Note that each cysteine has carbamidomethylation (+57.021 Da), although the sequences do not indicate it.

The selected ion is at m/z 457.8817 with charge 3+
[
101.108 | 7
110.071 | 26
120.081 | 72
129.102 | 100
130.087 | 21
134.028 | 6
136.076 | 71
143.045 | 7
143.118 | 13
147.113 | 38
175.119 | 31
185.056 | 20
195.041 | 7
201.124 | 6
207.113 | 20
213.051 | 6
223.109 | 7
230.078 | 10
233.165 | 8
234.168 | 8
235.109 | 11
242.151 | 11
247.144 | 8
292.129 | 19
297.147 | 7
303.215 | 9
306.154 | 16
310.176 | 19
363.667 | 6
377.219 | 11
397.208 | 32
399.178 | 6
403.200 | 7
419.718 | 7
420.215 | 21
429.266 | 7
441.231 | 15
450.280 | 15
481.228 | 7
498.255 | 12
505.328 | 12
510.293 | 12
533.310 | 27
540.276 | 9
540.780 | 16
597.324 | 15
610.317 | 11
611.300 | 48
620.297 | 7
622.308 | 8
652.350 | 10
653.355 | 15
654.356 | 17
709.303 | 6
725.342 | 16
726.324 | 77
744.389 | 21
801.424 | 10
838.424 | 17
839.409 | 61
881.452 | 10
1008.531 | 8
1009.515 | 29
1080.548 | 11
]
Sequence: DNFNHFSLSYK, 0.99
Mods: none; Chemical formula: C63H86N16O19; Monoisotopic mass: 1370.6255 Da; Mass error: -1.6 ppm; Share of listed intensity explained: 42%; Cleavages seen: 9 of 10; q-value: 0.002; Protein match: Cytochrome b-c1 complex subunit 1, mitochondrial (COR1, P07256); Protein's organism: Saccharomyces cerevisiae; Termini: one end was not made by the enzyme
Marked peaks:
- immonium K, 101.108
- immonium H, 110.071
- immonium F, 120.081
- y1-H2O, 129.102
- y1-NH3, 130.087
- immonium Y, 136.076
- y1, 147.113
- b2-NH3, 213.051
- b2, 230.078
- y2, 310.176
- y3, 397.208
- internal FNH, 399.178
- y7++, 441.231
- y8++, 498.255
- y4, 510.293
- y5, 597.324
- y10-NH3++, 620.297
- y6, 744.389
- y7, 881.452

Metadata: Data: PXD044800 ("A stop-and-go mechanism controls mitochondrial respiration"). Organism of origin: Saccharomyces cerevisiae. The sample: material: mitochondria. Enzyme: trypsin. Recorded on Orbitrap Exploris 480.